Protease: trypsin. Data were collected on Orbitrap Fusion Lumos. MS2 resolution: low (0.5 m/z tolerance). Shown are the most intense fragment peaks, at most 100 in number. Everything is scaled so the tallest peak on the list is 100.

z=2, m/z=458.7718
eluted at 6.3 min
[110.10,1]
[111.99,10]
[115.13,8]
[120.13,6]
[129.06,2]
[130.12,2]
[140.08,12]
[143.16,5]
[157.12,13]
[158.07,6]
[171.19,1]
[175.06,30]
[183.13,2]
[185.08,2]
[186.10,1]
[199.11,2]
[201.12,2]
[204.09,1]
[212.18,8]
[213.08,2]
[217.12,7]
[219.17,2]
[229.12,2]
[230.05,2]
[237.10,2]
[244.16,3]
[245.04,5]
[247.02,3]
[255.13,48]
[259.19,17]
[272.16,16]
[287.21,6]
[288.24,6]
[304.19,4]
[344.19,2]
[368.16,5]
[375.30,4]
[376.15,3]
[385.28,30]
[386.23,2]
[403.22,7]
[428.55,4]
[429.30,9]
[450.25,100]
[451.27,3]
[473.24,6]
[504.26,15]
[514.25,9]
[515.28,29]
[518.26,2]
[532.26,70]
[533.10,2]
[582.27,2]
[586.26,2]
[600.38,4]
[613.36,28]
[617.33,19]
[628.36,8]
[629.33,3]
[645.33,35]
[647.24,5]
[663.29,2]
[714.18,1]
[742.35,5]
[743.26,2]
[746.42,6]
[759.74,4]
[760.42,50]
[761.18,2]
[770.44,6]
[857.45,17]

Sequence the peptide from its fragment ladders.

Precursor neutral mass is 915.529 Da (m/z 458.7718, charge state 2+).

Series: y; read from: C-terminus; start: water plus a proton (19.018):
y1 175.06: +156.04 = R
y2 272.16: +97.10 = P
y3 385.28: +113.12 = L/I
y4 514.25: +128.97 = E
y5 613.36: +99.11 = V
y6 760.42: +147.06 = F
Intact peptide (MH+) less the final y ion: 156.12 = R

Reading the b ions from the N-terminus, with a proton (1.007) as the start:
b2 304.19: +303.18 = a gap that may be F + R, or M(+15.99) + R (this step gives no order)
b3 403.22: +99.03 = V
b4 532.26: +129.04 = E
b5 645.33: +113.07 = L/I
From the last b ion up to MH+ less water: 253.20 = a gap that may be P + R (this step gives no order)

The peptide that matches is RFVEIPR, with a calculated mass of 915.529 Da. The ladders do not distinguish L from I.

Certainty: confident, 99%
Fragment assignments: 120.13 immonium F | 157.12 y1-H2O | 175.06 y1 | 255.13 y2-NH3 | 272.16 y2 | 287.21 b2-NH3 | 304.19 b2 | 368.16 y3-NH3 | 375.30 a3 | 385.28 y3 | 403.22 b3 | 504.26 a4 | 514.25 y4 | 515.28 b4-NH3 | 532.26 b4 | 533.10 b4 isotope | 613.36 y5 | 617.33 a5 | 628.36 b5-NH3 | 629.33 b5-NH3 isotope | 645.33 b5 | 760.42 y6